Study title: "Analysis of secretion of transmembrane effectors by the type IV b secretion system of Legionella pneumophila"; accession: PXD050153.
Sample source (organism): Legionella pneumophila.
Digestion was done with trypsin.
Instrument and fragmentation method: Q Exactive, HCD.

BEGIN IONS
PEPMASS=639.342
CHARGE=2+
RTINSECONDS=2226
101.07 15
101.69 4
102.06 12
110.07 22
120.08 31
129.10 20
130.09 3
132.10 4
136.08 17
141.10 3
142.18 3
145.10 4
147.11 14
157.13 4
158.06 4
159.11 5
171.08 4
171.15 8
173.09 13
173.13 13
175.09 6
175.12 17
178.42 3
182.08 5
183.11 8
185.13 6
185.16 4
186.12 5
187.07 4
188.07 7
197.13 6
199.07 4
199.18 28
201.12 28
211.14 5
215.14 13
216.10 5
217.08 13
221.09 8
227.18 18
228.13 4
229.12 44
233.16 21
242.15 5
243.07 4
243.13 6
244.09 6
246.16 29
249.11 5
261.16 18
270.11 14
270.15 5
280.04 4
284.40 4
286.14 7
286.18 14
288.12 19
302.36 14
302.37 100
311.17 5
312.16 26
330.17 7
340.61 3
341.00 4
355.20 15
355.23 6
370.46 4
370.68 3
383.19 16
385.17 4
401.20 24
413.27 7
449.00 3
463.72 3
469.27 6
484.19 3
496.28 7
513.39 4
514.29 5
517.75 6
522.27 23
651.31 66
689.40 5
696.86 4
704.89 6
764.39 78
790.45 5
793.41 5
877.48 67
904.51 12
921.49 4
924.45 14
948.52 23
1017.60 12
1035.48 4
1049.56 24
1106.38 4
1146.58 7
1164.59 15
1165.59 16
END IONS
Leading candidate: IDTALIEFEAR [0.99]
Elemental formula: C57H92N14O19
Theoretical neutral mass: 1276.6663 Da
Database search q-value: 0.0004
Residues whose order the peaks leave open: F8-E9
Fragment assignments: {"102.06": "E immonium", "120.08": "F immonium", "145.10": "int TA-CO", "157.13": "int AL-CO", "173.09": "int TA", "175.12": "y1", "185.13": "int AL", "199.07": "int DT-H2O", "199.18": "int LI-CO", "201.12": "a2", "215.14": "int IE-CO", "217.08": "int DT", "227.18": "int LI", "229.12": "b2", "243.13": "int IE", "246.16": "y2", "270.11": "int DTA-H2O", "286.18": "int TAL", "288.12": "int DTA", "312.16": "b3-H2O", "330.17": "b3", "383.19": "b4-H2O", "401.20": "b4", "496.28": "b5-H2O", "514.29": "b5", "522.27": "y4", "651.31": "y5", "764.39": "y6", "877.48": "y7", "948.52": "y8", "1049.56": "y9", "1146.58": "y10-H2O", "1164.59": "y10", "1165.59": "y10 isotope"}